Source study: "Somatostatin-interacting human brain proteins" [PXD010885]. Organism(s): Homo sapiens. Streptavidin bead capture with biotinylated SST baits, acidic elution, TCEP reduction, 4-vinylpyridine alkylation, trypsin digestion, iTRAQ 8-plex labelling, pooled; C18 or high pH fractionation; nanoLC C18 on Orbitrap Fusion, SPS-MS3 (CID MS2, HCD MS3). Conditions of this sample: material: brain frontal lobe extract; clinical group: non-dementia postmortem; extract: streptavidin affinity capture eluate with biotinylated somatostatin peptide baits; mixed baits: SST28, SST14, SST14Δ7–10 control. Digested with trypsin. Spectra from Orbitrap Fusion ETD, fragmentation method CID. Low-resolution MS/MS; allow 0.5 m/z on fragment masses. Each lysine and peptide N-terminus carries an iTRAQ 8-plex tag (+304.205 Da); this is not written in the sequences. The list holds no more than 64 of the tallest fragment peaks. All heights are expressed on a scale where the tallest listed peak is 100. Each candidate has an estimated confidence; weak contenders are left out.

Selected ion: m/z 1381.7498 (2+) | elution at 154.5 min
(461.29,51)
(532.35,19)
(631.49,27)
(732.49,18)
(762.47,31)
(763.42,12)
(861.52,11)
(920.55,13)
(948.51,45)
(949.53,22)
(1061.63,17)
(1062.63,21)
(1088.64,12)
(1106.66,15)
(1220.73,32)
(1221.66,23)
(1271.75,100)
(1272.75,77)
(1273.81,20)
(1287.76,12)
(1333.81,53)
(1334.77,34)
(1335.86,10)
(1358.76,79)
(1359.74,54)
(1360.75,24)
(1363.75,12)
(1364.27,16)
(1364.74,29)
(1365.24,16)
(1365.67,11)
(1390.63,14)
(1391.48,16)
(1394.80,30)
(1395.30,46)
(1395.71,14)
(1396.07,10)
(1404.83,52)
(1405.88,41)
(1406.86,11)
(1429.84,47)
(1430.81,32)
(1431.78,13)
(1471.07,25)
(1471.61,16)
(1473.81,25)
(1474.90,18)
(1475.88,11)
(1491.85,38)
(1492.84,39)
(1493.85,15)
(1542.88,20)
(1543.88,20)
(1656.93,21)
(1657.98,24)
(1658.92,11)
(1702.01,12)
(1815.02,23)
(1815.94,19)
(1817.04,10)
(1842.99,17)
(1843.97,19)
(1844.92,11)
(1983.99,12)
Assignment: LNVTSTWNLASPLLSVSVDGTQR (99%)
Mods: only the fixed ones; Calculated mass: 2761.4917 Da; Error: -2.4 ppm; Intensity explained: 73%; Bond coverage: 14 of 22; Source protein: Propionyl-CoA carboxylase alpha chain, mitochondrial (PCCA, P05165)
Peak annotations:
- y4, 461.29
- y7, 762.47
- y8, 861.52
- y9, 948.51
- y10, 1061.63
- y12, 1271.75
- y13, 1358.76
- y14, 1429.84
- y15, 1542.88
- y16, 1656.93
- y17, 1842.99
- b2, 532.35
- b3, 631.49
- b4, 732.49
- b6, 920.55
- b7, 1106.66
- b8, 1220.73
- b9, 1333.81
- b10, 1404.83
- b11, 1491.85
- b13, 1702.01
- b14, 1815.02
- b7-H2O, 1088.64
- b11-H2O, 1473.81
- y7 iso1, 763.42
- y9 iso1, 949.53
- b8 iso1, 1221.66
- y12 iso1, 1272.75
- b9 iso1, 1334.77
- y13 iso1, 1359.74
- b10 iso1, 1405.88
- y14 iso1, 1430.81
- b11-H2O iso1, 1474.90
- b11 iso1, 1492.84
- y15 iso1, 1543.88
- y16 iso1, 1657.98
- b14 iso1, 1815.94
- y17 iso1, 1843.97